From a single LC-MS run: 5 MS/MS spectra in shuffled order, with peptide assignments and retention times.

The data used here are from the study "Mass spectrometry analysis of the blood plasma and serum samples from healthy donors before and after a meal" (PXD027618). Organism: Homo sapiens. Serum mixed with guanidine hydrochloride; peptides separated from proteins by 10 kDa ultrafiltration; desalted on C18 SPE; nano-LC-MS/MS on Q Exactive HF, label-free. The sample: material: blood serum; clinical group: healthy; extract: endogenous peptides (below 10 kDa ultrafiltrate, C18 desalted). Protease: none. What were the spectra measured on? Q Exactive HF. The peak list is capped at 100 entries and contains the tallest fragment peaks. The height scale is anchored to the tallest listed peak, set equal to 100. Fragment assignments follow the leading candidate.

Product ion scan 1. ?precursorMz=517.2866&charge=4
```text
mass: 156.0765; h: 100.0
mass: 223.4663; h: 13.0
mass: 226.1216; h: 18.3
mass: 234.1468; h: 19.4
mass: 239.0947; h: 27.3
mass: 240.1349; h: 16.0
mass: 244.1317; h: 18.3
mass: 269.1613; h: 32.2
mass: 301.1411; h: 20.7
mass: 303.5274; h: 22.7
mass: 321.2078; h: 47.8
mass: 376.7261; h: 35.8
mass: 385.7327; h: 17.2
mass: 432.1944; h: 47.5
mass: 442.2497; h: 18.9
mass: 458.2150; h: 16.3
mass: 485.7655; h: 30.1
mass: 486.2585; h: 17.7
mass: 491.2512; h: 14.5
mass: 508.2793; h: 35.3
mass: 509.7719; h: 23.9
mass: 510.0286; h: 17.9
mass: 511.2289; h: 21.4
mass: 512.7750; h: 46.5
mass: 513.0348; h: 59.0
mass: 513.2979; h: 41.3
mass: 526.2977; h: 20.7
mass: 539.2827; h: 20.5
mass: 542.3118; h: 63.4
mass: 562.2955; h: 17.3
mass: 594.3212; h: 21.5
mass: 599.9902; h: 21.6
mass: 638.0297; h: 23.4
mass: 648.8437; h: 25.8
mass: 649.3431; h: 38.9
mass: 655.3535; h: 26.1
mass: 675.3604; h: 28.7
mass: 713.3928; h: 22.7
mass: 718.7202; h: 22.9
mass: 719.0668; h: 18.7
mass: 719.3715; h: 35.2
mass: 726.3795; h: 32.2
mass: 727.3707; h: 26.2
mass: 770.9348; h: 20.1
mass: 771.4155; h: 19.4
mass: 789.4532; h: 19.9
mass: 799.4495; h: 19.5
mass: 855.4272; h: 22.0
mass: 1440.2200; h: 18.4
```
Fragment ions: [(156.0765, "y1 +H"), (269.1613, "y2 +L"), (526.2977, "y4 +KE"), (726.3795, "y6 +AE"), (855.4272, "y7 +E"), (648.8437, "y11++"), (321.2078, "b5++"), (385.7327, "b6++ +E"), (485.7655, "b8++ +AE"), (542.3118, "b9++ +L"), (599.9902, "b15+++"), (376.7261, "b6-H2O++"), (513.0348, "parent-NH3++++"), (649.3431, "y11++ iso1")]
Peptide call: RVKEKEAELKEAEKELH
How sure: 99%
Also possible: none close
Elution time: 20.5 minutes

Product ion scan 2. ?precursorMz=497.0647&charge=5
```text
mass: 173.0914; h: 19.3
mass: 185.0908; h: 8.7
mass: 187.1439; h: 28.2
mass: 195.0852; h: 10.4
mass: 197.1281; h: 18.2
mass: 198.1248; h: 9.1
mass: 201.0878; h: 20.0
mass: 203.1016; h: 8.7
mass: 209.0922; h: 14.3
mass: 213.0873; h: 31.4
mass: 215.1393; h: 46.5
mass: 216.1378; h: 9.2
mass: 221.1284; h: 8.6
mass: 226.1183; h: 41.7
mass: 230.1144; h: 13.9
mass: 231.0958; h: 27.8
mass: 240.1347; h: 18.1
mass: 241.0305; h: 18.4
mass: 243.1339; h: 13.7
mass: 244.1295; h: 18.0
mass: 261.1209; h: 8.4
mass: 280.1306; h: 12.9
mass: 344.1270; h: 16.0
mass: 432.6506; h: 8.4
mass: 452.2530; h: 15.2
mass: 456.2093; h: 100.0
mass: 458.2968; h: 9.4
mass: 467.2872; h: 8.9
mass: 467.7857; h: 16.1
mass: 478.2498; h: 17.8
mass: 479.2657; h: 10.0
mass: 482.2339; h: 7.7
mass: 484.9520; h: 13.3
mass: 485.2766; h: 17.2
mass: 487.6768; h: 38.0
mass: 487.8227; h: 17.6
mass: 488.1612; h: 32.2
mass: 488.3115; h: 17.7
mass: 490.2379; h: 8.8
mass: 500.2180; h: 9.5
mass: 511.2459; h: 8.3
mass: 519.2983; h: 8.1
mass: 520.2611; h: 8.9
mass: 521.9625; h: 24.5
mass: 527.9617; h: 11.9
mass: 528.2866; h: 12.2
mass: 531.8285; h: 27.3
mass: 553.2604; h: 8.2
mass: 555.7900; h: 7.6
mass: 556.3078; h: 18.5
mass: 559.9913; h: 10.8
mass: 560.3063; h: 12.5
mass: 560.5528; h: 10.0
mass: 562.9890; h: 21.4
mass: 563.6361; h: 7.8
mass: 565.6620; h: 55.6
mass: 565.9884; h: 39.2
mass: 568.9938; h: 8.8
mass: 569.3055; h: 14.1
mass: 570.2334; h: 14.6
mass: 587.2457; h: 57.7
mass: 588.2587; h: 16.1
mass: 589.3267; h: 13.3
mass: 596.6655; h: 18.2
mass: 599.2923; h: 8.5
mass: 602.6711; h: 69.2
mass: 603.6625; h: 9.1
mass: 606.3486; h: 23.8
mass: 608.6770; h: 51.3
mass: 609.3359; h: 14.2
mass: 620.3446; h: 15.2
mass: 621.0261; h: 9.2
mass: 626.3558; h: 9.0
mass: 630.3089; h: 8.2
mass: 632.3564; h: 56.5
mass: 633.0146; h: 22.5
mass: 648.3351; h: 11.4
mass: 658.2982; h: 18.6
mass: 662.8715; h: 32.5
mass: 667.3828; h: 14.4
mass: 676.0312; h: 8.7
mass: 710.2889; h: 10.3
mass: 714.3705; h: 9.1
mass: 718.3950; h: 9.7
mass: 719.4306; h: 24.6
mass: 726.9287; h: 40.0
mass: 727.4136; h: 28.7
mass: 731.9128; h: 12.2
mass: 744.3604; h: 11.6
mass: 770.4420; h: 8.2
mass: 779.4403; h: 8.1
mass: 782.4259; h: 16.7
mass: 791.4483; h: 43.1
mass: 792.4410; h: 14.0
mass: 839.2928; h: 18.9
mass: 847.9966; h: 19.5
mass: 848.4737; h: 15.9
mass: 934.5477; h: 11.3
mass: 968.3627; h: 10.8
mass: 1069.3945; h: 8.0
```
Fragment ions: [(478.2498, "y4"), (606.3486, "y5 +K"), (719.4306, "y6 +L"), (934.5477, "y8 +SK"), (467.7857, "y8++"), (531.8285, "y9++ +K"), (662.8715, "y11++ +FD"), (726.9287, "y12++ +K"), (484.9520, "y12+++"), (791.4483, "y13++ +E"), (527.9617, "y13+++"), (847.9966, "y14++ +I"), (565.6620, "y14+++"), (608.6770, "y15+++ +E"), (632.3564, "y16+++ +A"), (676.0312, "y17+++ +M"), (714.3705, "y18+++ +D"), (244.1295, "b2 +DK"), (456.2093, "b4 +PD"), (587.2457, "b5 +M"), (658.2982, "b6 +A"), (231.0958, "y2-H2O"), (589.3267, "y5-NH3"), (782.4259, "y13-H2O++"), (226.1183, "b2-H2O"), (570.2334, "b5-NH3"), (216.1378, "a2"), (173.0914, "internal AE-CO"), (185.0908, "internal PD-CO"), (201.0878, "internal AE"), (213.0873, "internal PD"), (215.1393, "internal EI-CO"), (243.1339, "internal EI"), (344.1270, "internal PDM")]
Peptide call: DKPDMAEIEKFDKSKLKKTET
How sure: 99%
Also possible: none close
Elution time: 27.0 minutes

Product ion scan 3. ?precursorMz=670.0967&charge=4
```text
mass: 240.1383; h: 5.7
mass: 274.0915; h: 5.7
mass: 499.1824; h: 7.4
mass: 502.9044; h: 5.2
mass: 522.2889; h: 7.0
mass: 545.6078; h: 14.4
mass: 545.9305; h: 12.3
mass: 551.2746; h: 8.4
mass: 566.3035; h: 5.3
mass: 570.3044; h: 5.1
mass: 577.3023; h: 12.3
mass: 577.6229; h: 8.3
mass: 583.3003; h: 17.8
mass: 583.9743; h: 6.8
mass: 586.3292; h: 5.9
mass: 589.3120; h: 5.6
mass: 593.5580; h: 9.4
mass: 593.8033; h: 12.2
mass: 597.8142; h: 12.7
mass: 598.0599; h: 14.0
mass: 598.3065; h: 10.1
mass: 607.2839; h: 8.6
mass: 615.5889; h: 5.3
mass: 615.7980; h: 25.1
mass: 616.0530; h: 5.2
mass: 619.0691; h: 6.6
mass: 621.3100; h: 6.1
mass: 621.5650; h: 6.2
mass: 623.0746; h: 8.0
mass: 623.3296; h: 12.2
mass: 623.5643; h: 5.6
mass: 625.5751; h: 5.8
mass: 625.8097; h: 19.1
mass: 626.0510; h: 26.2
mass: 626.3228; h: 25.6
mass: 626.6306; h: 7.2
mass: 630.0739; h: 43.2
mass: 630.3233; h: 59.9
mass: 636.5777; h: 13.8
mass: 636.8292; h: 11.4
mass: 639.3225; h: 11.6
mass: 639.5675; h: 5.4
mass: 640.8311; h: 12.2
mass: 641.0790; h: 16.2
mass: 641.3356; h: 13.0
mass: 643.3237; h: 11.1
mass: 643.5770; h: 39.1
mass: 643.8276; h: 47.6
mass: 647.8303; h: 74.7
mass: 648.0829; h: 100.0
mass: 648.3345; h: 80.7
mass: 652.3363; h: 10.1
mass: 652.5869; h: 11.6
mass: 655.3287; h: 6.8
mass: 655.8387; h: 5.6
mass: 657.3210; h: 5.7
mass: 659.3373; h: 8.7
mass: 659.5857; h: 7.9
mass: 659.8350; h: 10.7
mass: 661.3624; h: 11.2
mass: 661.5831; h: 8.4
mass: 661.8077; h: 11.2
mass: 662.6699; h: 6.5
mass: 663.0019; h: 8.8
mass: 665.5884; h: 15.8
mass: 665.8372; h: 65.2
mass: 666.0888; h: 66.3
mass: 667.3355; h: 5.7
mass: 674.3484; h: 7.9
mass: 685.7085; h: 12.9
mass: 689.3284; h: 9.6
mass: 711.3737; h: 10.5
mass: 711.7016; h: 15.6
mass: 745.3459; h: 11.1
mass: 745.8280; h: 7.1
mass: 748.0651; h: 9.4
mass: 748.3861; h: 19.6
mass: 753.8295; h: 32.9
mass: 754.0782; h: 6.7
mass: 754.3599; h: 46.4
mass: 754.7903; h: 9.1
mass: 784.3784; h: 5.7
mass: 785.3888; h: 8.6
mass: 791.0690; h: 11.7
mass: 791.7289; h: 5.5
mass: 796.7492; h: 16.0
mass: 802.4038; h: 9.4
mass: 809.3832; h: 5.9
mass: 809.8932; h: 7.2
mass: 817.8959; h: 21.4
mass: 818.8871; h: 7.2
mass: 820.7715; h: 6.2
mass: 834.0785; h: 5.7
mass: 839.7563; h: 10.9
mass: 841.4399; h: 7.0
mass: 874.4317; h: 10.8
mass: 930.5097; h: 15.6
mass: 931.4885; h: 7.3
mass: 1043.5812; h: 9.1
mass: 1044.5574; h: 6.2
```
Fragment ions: [(674.3484, "y6"), (802.4038, "y7 +Q"), (930.5097, "y8 +K"), (1043.5812, "y9 +L"), (522.2889, "y9++"), (598.3065, "y15+++"), (551.2746, "b9++"), (615.7980, "b10++ +E"), (689.3284, "b11++ +F"), (502.9044, "b12+++ +E"), (817.8959, "b13++ +K"), (545.6078, "b13+++"), (874.4317, "b14++ +L"), (583.3003, "b14+++"), (711.3737, "b17+++ +KQK"), (754.0782, "b18+++ +Q"), (796.7492, "b19+++ +Q"), (839.7563, "b20+++ +E"), (657.3210, "y6-NH3"), (785.3888, "y7-NH3"), (607.2839, "b10-NH3++"), (745.3459, "b12-NH3++"), (809.3832, "b13-NH3++"), (665.5884, "parent-H2O++++"), (665.8372, "parent-NH3++++"), (666.0888, "parent-NH3++++ iso1"), (711.7016, "b17+++ iso1")]
Peptide call: RRRGETESEEFEKLKQKQQEAA
How sure: 99%
Also possible: none close
Elution time: 21.3 minutes

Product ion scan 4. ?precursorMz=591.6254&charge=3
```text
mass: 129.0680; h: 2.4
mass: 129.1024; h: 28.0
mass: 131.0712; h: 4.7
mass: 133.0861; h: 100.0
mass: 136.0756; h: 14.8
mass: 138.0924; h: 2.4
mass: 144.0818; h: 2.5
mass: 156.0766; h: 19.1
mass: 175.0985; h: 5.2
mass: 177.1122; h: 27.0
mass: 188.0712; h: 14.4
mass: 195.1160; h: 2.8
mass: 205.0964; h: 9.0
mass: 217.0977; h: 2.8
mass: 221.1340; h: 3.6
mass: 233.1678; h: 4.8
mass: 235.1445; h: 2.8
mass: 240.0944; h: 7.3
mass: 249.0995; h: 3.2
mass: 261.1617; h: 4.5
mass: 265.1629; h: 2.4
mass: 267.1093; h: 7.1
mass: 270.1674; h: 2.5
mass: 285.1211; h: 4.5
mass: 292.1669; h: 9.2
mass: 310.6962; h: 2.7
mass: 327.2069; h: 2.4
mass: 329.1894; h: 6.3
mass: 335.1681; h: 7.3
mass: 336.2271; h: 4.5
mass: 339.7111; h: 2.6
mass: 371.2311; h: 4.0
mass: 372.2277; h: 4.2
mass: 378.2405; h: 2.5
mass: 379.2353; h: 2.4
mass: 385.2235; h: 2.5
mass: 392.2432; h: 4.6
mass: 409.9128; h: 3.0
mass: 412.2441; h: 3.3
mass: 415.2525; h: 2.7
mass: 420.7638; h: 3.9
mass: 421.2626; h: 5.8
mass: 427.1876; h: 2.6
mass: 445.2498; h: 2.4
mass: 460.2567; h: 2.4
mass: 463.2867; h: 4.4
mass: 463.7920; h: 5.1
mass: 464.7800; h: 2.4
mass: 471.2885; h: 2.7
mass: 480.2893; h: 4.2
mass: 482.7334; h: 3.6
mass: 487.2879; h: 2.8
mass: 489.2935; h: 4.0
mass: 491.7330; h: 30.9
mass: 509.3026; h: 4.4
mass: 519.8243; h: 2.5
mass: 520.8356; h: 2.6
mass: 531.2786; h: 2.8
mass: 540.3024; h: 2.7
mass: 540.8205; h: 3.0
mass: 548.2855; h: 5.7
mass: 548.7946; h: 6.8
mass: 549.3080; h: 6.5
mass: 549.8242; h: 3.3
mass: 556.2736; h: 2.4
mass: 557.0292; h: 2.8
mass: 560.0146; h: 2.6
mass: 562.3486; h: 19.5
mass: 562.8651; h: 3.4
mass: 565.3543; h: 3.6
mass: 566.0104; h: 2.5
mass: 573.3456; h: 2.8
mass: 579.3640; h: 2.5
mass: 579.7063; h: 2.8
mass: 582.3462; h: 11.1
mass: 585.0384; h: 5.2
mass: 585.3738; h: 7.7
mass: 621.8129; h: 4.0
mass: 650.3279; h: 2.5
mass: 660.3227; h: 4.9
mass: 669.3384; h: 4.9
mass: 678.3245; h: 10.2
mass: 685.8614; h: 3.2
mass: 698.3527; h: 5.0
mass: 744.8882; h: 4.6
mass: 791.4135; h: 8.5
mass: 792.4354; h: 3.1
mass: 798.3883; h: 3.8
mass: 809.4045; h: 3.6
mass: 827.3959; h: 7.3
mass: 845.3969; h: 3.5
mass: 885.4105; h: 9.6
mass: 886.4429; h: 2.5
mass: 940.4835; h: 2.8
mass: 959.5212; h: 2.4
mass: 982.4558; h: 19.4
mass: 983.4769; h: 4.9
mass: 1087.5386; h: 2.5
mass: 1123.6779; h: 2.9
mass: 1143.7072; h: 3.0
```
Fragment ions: [(156.0766, "y1 +H"), (285.1211, "y2 +E"), (669.3384, "y5 +LRD"), (335.1681, "y5++"), (798.3883, "y6 +E"), (885.4105, "y7 +S"), (982.4558, "y8 +P"), (491.7330, "y8++"), (548.2855, "y9++ +L"), (621.8129, "y10++ +F"), (685.8614, "y11++ +K"), (240.0944, "b2 +[-17.0265]-QQ"), (678.3245, "b5 +YKF"), (791.4135, "b6 +L"), (744.8882, "b12++"), (809.4045, "b13++ +E"), (267.1093, "y2-H2O"), (482.7334, "y8-H2O++"), (660.3227, "b5-H2O"), (385.2235, "internal LRD"), (445.2498, "internal FLPS"), (698.3527, "internal PSELRD"), (136.0756, "immonium Y")]
Peptide call: [-17.0265]-QQYKFLPSELRDEH
How sure: 99%
Also possible: none close
Elution time: 37.3 minutes

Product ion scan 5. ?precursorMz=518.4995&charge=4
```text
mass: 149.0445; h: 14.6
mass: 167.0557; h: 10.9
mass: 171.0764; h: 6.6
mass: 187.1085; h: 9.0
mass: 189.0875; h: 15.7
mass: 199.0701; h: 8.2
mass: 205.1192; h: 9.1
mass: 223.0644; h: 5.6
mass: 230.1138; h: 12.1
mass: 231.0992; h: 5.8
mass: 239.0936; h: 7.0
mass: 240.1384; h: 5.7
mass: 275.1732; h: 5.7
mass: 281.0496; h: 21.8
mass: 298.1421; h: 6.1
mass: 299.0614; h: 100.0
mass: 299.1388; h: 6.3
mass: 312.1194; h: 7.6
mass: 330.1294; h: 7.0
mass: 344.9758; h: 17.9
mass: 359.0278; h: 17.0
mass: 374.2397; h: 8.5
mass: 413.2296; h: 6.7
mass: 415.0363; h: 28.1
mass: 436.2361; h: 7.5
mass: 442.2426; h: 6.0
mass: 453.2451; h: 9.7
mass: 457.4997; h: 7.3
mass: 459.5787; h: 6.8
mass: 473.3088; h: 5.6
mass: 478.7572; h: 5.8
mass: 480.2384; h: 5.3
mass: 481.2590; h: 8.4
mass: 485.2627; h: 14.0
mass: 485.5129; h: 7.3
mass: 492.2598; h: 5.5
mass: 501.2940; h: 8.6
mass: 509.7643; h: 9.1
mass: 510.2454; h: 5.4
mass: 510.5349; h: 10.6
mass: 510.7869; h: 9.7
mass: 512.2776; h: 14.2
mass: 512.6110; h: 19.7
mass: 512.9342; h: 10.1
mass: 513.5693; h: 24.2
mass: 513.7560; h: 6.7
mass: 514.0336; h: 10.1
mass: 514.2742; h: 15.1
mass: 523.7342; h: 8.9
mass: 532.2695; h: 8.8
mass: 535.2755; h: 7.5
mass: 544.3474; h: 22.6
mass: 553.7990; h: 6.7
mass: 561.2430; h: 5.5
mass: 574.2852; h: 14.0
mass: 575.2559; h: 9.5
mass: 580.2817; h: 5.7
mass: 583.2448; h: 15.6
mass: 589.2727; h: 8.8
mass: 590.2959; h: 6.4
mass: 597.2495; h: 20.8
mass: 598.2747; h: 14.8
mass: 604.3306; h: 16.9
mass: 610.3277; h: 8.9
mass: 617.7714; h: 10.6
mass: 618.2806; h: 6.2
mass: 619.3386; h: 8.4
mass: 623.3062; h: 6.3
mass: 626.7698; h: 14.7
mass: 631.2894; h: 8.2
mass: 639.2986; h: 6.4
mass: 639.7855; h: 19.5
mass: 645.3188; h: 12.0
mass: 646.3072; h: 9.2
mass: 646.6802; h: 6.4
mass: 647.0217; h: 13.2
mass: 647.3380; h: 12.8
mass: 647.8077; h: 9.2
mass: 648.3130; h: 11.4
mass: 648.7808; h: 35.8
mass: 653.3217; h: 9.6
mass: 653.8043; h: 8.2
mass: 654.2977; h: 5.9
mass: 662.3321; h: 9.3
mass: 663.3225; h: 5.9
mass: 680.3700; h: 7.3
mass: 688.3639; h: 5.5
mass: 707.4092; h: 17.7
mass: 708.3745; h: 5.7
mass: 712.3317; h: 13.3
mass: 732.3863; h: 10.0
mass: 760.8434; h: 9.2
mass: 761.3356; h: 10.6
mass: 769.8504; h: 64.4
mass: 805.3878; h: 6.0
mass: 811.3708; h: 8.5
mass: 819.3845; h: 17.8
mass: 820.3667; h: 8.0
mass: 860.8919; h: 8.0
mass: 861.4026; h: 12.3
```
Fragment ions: [(205.1192, "y2 +VS"), (648.3130, "y6"), (646.3072, "b5"), (480.2384, "b8++ +KNA"), (574.2852, "b10++ +ST"), (647.8077, "b11++ +F"), (712.3317, "b12++ +E"), (769.8504, "b13++ +D"), (513.5693, "b13+++"), (819.3845, "b14++ +V"), (580.2817, "b15+++ +T"), (187.1085, "y2-H2O"), (631.2894, "y6-NH3"), (639.2986, "b11-NH3++"), (760.8434, "b13-H2O++"), (761.3356, "b13-NH3++"), (860.8919, "b15-H2O++"), (861.4026, "b15-NH3++")]
Peptide call: KDRMDKNASTFEDVTQVS
How sure: 99%
Also possible: none close
Elution time: 24.7 minutes